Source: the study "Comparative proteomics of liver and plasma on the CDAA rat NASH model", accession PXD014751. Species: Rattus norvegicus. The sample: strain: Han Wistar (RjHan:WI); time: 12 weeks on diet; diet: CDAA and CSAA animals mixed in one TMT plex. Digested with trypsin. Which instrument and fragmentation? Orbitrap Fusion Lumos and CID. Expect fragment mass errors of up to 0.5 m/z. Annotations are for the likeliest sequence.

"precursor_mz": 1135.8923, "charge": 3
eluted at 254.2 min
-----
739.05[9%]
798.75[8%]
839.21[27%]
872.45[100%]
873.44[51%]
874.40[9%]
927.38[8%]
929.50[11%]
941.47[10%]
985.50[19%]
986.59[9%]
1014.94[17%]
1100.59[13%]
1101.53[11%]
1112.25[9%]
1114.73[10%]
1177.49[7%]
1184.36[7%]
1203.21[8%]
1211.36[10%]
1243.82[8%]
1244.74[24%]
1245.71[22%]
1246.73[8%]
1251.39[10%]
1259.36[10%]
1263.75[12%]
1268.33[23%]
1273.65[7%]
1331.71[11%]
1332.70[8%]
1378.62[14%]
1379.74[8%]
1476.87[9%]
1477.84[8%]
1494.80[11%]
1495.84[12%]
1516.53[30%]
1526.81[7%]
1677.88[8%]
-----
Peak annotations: y8 (872.45), y9 (985.50), y10 (1100.59), y11 (1263.75), y12 (1378.62), b5 (929.50), b8 (1244.74), b9 (1331.71), b10 (1494.80), b14++ (941.47), b15++ (1014.94), b18++ (1211.36), y8 isotope (873.44), y9 isotope (986.59), y10 isotope (1101.53), b8 isotope (1245.71), b9 isotope (1332.70), y12 isotope (1379.74), b10 isotope (1495.84)
First choice: [TMT6plex]-IFYYIDSLSYTVDAFDYDLPTGQISNR
Match probability: 90%
Modified residues: a TMT 6/10/11-plex tag on the N-terminus | Chemical formula: C155[13C]4H230N33[15N]O49 | Error: -3.1 ppm | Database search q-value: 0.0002 | Taxon: Rattus norvegicus | Observed mass: 3404.655 Da | Order taken from the database: I1-I5, D6-L8, T11-A14, P20-R27